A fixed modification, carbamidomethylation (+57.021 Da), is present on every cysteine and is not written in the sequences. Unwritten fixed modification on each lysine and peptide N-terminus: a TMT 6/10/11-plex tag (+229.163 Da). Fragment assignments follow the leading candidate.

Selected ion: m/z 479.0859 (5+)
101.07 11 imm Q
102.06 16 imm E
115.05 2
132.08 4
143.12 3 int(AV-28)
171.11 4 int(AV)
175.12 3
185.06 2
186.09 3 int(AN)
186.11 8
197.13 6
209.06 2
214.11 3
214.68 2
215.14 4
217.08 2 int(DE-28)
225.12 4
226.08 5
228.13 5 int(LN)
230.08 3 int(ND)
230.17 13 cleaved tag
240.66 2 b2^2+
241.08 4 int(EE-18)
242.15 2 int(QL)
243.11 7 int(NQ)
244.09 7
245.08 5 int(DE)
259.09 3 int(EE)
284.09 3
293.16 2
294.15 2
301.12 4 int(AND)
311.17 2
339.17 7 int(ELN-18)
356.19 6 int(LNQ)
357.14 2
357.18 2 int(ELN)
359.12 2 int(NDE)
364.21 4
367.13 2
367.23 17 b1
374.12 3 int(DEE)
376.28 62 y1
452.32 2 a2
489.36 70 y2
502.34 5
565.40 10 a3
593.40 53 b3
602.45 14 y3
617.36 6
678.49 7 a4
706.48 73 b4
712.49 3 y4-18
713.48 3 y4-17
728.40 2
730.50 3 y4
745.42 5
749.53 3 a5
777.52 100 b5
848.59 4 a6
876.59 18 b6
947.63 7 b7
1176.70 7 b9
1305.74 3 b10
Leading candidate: HILLAVANDEELNQLLK
Estimated confidence: very high, 99%
Elemental formula: C102[13C]8H185N25[15N]2O31 | Error: -0.3 ppm | Backbone bonds with an ion: 13 of 16 | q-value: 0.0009 | Neutral mass: 2390.393 Da | Residues the ladder does not order: N8-D9, E11-N13

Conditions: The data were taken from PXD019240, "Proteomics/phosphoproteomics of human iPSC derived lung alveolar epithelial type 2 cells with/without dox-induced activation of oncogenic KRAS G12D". The sample was taken from Homo sapiens. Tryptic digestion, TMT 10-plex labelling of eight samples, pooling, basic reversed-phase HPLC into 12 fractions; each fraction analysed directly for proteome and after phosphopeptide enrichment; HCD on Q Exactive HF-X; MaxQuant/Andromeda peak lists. Digestion protease: trypsin. Instrument used: Q Exactive HF-X. The software merged each recognised isotope cluster into one peak at charge 1.